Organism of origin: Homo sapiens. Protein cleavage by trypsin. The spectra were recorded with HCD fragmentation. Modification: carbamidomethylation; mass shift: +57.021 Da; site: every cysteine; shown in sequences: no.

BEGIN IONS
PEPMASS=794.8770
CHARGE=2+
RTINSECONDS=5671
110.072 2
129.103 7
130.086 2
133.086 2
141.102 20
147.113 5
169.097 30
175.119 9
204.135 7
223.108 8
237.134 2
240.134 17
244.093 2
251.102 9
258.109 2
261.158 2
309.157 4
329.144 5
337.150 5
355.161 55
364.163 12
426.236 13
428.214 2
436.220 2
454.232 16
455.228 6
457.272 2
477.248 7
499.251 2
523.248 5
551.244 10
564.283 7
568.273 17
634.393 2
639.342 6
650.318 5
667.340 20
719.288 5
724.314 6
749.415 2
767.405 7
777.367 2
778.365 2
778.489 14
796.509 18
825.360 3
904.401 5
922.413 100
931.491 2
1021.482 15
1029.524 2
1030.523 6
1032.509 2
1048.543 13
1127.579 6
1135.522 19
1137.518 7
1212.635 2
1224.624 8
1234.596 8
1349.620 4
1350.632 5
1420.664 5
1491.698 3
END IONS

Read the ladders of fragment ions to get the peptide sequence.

Neutral mass 1587.739 Da (precursor m/z 794.8770, 2+).

With water plus a proton (19.018) as the starting point, the y ladder from the C-terminus reads:
y1 147.113: +128.095 = K
y2 204.135: +57.022 = G
y3 364.163: +160.028 = C(+57.02)
y4 477.248: +113.085 = L/I
y5 564.283: +87.035 = S
y6 724.314: +160.031 = C(+57.02)
y7 825.360: +101.046 = T
y8 922.413: +97.053 = P
y9 1021.482: +99.069 = V
y10 1135.522: +114.040 = N
y11 1234.596: +99.074 = V
y12 1349.620: +115.024 = D
y13 1420.664: +71.044 = A
y14 1491.698: +71.034 = A
Last y ion to MH+: 97.05 = P

b ladder (N-terminus first), start = proton (1.007):
b2 169.097: +168.090 = perhaps A + P (order unknown)
b3 240.134: +71.037 = A
b4 355.161: +115.027 = D
b5 454.232: +99.071 = V
b6 568.273: +114.041 = N
b7 667.340: +99.067 = V

PAADVNVPTCSLCGK, calculated mass 1587.739 Da, is the peptide that was matched. These steps cannot tell L from I.

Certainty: 99%
Ion assignments: y1-H2O at 129.103, y1-NH3 at 130.086, a2 at 141.102, y1 at 147.113, b2 at 169.097, y2 at 204.135, b3 at 240.134, AAD internal at 258.109, DVN internal at 329.144, b4-H2O at 337.150, b4 at 355.161, y3 at 364.163, a5 at 426.236, DVNV internal at 428.214, b5-H2O at 436.220, b5 at 454.232, y4 at 477.248, b6-NH3 at 551.244, y5 at 564.283, b6 at 568.273, b7-NH3 at 650.318, b7 at 667.340, PTCSLC internal at 719.288, y6 at 724.314, y7 at 825.360, y8-H2O at 904.401, y8 at 922.413, y9 at 1021.482, y10 at 1135.522, y11 at 1234.596, y12 at 1349.620, y12 13C at 1350.632, y13 at 1420.664, y14 at 1491.698